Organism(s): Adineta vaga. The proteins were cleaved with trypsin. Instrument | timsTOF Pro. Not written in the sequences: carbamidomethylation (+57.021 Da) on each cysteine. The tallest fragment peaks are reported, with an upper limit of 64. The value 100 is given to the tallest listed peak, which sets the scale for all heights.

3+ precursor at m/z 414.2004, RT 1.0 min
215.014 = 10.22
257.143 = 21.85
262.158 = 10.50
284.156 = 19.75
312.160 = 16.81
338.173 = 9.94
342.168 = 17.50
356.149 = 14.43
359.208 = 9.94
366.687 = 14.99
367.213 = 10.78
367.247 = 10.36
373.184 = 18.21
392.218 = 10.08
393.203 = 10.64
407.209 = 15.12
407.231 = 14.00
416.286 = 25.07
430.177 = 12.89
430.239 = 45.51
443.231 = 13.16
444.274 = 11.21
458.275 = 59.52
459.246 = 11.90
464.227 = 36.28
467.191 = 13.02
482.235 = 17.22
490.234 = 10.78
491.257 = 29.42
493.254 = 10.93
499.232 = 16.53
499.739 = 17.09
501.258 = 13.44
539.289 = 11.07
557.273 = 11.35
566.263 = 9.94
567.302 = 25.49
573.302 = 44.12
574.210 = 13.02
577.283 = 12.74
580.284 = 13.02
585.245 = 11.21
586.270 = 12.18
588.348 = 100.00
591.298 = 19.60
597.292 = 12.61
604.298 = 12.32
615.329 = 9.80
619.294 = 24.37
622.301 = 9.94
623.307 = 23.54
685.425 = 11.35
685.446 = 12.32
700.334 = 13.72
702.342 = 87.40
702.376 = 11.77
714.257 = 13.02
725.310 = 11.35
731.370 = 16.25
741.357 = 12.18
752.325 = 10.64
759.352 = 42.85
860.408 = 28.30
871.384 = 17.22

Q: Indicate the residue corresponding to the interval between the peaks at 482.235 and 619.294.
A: The gap is 137.059, which matches histidine (H), residue mass 137.059.

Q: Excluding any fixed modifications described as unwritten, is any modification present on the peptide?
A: No reportable modification.

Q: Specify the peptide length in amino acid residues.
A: The peptide has 11 residues.

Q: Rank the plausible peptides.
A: SGVHTHMTNTR (almost certain)

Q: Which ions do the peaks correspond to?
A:
* 373.184 = y3-NH3
* 464.227 = b5-H2O
* 482.235 = b5
* 490.234 = y8-H2O^2
* 491.257 = y4
* 499.232 = y8^2
* 577.283 = y10^2
* 591.298 = a6
* 604.298 = y5-H2O
* 619.294 = b6
* 622.301 = y5
* 741.357 = y6-H2O
* 759.352 = y6
* 860.408 = y7

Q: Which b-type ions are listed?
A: b5 and b6.